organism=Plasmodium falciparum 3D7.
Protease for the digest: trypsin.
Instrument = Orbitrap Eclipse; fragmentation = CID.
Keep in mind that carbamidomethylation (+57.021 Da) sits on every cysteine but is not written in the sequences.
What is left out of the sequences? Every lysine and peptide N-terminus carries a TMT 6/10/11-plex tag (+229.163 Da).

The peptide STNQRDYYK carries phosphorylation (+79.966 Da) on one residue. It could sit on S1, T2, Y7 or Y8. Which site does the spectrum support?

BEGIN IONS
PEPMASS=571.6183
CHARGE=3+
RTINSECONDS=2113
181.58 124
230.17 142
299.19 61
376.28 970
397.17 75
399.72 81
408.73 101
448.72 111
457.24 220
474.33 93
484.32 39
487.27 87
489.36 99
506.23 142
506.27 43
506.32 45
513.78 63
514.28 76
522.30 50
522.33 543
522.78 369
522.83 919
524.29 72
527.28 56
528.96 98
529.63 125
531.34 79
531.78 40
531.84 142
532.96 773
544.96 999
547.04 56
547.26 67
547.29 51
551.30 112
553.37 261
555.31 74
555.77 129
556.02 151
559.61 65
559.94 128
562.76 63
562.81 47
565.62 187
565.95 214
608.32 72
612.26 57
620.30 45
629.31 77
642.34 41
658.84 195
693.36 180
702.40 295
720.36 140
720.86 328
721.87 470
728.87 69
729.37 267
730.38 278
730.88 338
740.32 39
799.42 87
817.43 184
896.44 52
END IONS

The residue carrying it is S1: S[+79.9663]TNQRDYYK. A modification at S1 accounts for b1 at 397.17 and y8++ at 658.84, whereas one at T2 does not. Looking at y8++ at 658.84, y3 at 702.40 and y4 at 817.43, the match is with S1, not with Y7. The fragment evidence, y8++ at 658.84, y3 at 702.40 and y4 at 817.43, agrees with S1 but not with Y8.

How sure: almost certain, 99%
Fragment assignments: 376.28: y1, 702.40: y3, 457.24: b6-H3PO4++, 565.95: precursor-NH3+++, 658.84: y8++, 565.62: precursor-H2O+++, 817.43: y4, 230.17: cleaved tag, 506.23: b6++, 551.30: y6++, 448.72: b5++, 487.27: y5++, 799.42: y4-H2O, 399.72: b5-H3PO4++, 514.28: b3-H3PO4, 397.17: b1, 608.32: y7++, 612.26: b3, 620.30: b8-H3PO4++, 642.34: b4-H3PO4, 740.32: b4